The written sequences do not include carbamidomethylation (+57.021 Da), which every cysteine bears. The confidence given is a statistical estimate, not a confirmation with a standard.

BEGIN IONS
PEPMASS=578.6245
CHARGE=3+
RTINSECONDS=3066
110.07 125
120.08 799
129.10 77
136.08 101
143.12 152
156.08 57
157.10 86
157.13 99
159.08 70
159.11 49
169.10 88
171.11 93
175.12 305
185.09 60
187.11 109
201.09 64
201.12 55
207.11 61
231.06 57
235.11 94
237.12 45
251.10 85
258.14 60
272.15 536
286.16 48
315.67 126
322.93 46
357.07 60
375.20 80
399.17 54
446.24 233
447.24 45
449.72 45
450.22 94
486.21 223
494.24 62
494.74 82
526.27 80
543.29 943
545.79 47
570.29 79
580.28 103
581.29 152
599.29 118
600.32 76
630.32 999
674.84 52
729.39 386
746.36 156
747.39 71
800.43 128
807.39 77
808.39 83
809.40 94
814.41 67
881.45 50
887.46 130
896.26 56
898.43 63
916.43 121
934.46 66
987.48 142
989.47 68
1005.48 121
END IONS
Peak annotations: 175.12 y1 +R; 375.20 y3 +AE; 446.24 y4 +A; 543.29 y5 +P; 272.15 y5(2+); 630.32 y6 +S; 315.67 y6(2+); 729.39 y7 +V; 800.43 y8 +A; 887.46 y9 +S; 399.17 b3 +FNH; 486.21 b4 +S; 599.29 b5 +I; 746.36 b6 +F; 1005.48 b9 +TSA; 526.27 y5-NH3; 581.29 b5-H2O; 916.43 b8-H2O; 987.48 b9-H2O; 494.24 b9-H2O(2+); 143.12 int. AV-CO; 157.10 int. SP-CO; 159.08 int. SA; 159.11 int. VS-CO; 169.10 int. PA; 171.11 int. AV; 185.09 int. SP; 187.11 int. VS; 201.09 int. AE; 201.12 int. SI; 258.14 int. SAV; 110.07 immonium H; 120.08 immonium F
Possible identities: {"FNHSIFTSAVSPAAER": 0.99}
Modifications: none
Elemental formula: C77H116N22O24
Precursor error: -0.9 ppm
Backbone bonds with an ion: 12 of 15
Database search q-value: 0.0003
Neutral mass: 1732.852 Da
Peptide ends: one end was not made by the enzyme

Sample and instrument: The sample under study is from Homo sapiens. Kidney biopsies from children and adults with idiopathic nephrotic syndrome, classified as minimal change disease or focal segmental glomerulosclerosis across three age groups, were laser-microdissected into glomeruli and tubulointerstitium and analysed by label-free proteomics. The aim was to find proteomic patterns related to histological pattern and age. Cleaved with trypsin. Tandem mass spectra were obtained on Orbitrap Exploris 480 by means of HCD fragmentation.